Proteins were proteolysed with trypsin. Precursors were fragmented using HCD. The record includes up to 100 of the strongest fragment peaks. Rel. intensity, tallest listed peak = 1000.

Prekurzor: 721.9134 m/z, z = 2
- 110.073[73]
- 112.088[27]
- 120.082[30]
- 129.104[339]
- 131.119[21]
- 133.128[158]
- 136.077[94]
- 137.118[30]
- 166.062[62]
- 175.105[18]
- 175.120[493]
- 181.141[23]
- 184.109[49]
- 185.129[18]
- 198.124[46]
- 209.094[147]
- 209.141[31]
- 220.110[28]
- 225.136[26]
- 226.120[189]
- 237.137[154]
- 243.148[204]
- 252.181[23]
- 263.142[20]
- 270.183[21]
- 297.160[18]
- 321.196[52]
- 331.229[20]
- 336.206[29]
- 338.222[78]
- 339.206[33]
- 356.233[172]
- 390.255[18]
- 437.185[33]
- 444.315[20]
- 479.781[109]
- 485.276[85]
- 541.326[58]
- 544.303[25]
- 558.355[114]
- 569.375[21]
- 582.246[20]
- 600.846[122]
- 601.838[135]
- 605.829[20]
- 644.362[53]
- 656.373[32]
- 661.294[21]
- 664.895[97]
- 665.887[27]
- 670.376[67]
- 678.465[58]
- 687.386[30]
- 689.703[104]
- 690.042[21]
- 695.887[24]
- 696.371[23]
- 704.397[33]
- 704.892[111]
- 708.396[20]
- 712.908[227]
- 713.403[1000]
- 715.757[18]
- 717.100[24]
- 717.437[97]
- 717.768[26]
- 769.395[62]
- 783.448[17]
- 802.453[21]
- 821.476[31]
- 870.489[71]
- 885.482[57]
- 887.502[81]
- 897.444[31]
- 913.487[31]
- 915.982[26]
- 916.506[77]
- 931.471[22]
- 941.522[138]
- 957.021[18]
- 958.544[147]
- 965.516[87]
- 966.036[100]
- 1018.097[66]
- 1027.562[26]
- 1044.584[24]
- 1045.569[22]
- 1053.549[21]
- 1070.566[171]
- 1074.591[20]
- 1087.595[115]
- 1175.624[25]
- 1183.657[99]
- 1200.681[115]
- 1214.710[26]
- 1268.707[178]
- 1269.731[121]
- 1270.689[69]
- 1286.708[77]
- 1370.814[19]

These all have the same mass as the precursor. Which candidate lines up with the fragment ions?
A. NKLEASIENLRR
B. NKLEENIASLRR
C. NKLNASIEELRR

Answer: A
Counting the matched b and y ions gives 14 for A, 12 for B and 9 for C.

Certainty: 99%
Marked peaks:
| m/z | ion |
|---|---|
| 112.088 | R-NH3 immonium |
| 175.120 | y1 |
| 225.136 | b2-H2O |
| 226.120 | b2-NH3 |
| 243.148 | b2 |
| 331.229 | y2 |
| 338.222 | b3-H2O |
| 339.206 | b3-NH3 |
| 356.233 | b3 |
| 444.315 | y3 |
| 479.781 | y8 2+ |
| 485.276 | b4 |
| 541.326 | y4-NH3 |
| 544.303 | y9 2+ |
| 558.355 | y4 |
| 600.846 | y10 2+ |
| 656.373 | y11-NH3 2+ |
| 664.895 | y11 2+ |
| 670.376 | y5-NH3 |
| 712.908 | precursor-H2O 2+ |
| 713.403 | precursor-NH3 2+ |
| 783.448 | y6-NH3 |
| 870.489 | y7-NH3 |
| 885.482 | b8 |
| 941.522 | y8-NH3 |
| 958.544 | y8 |
| 1070.566 | y9-NH3 |
| 1087.595 | y9 |
| 1183.657 | y10-NH3 |
| 1200.681 | y10 |
| 1268.707 | b11 |